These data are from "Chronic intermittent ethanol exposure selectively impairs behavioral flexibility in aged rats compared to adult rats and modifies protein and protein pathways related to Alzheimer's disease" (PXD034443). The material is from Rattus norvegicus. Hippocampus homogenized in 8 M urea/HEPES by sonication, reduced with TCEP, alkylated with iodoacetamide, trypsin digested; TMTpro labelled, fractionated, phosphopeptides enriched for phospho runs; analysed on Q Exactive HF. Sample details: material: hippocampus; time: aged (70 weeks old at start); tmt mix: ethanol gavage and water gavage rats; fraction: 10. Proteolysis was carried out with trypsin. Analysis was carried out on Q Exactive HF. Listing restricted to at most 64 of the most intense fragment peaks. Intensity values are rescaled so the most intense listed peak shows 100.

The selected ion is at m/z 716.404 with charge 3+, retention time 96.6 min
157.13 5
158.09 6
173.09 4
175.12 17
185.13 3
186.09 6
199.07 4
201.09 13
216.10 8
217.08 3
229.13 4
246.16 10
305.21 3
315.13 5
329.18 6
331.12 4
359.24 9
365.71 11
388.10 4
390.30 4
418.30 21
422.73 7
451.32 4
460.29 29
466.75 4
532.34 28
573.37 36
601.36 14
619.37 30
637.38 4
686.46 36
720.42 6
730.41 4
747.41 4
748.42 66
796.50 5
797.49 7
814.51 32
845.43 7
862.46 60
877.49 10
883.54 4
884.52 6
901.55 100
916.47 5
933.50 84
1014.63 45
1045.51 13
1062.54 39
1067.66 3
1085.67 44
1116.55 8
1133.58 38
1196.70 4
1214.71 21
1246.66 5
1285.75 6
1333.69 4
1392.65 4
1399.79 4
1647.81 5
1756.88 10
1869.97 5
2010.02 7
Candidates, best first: {"[+304.2071]-INSENAEALSQLLTLAR": "almost certain, 99%"}
Molecular formula: C86[13C]7H160N24[15N]2O31; Calculated monoisotopic mass: 2146.1918 Da; Intensity explained: 92%; Cleavages seen: 16 of 16; Protein's organism: Rattus norvegicus; Neutral mass: 2146.190 Da; Order not shown by the fragments: none
Matched peaks:
157.13 internal-AL-CO
158.09 y1-NH3
173.09 internal-AE-CO
175.12 y1
185.13 internal-AL
186.09 internal-NA
199.07 internal-SE-H2O
201.09 internal-AE
216.10 internal-SQ
217.08 internal-SE
229.13 y2-NH3
246.16 y2
305.21 whole tag
315.13 internal-ENA
329.18 internal-LSQ
331.12 internal-NSE
359.24 y3
390.30 a1
418.30 b1
460.29 y4
532.34 b2
573.37 y5
601.36 b3-H2O
619.37 b3
686.46 y6
720.42 a4
730.41 b4-H2O
748.42 b4
796.50 y7-H2O
797.49 y7-NH3
814.51 y7
845.43 b5-NH3
862.46 b5
883.54 y8-H2O
884.52 y8-NH3
901.55 y8
916.47 b6-NH3
933.50 b6
1014.63 y9
1045.51 b7-NH3
1062.54 b7
1067.66 y10-H2O
1085.67 y10
1116.55 b8-NH3
1133.58 b8
1196.70 y11-H2O
1214.71 y11
1246.66 b9
1285.75 y12
1333.69 b10
1399.79 y13